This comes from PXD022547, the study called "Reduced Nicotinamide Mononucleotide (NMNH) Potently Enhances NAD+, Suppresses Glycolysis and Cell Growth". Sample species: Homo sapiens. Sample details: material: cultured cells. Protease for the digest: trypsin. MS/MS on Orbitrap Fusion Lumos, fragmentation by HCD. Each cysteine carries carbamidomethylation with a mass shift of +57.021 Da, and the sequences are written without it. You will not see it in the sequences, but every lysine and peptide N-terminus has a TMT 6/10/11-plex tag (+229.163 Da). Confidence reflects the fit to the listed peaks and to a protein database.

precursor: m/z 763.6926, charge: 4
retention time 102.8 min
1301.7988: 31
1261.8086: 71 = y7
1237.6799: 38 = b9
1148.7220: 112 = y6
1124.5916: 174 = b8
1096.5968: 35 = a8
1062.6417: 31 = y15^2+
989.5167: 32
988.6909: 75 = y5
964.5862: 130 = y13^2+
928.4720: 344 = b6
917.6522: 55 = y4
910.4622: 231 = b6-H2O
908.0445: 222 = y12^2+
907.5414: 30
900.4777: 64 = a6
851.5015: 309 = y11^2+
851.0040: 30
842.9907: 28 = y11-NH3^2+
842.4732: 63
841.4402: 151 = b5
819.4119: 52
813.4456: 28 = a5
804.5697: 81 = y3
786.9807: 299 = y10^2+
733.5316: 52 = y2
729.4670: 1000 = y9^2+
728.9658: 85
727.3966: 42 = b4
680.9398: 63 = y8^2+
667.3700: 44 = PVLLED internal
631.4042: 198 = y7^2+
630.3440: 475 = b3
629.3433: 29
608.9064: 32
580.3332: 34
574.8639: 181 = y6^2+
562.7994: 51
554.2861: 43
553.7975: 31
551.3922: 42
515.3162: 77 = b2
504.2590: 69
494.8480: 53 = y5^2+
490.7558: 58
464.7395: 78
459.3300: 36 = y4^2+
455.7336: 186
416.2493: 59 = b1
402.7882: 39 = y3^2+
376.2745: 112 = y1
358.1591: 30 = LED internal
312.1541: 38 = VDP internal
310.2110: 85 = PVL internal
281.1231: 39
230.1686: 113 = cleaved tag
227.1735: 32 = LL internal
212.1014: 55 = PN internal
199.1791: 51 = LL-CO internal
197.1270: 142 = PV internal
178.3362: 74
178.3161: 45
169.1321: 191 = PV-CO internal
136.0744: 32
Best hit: WVDPNSPVLLEDPVLCALAKK
Probability: 99%
Modified residues: only the fixed ones
Formula: C132[13C]12H234N29[15N]3O37S
Calculated monoisotopic mass: 3050.7447 Da
Bonds covered: 19 of 20
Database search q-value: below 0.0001
Measured neutral mass: 3050.741 Da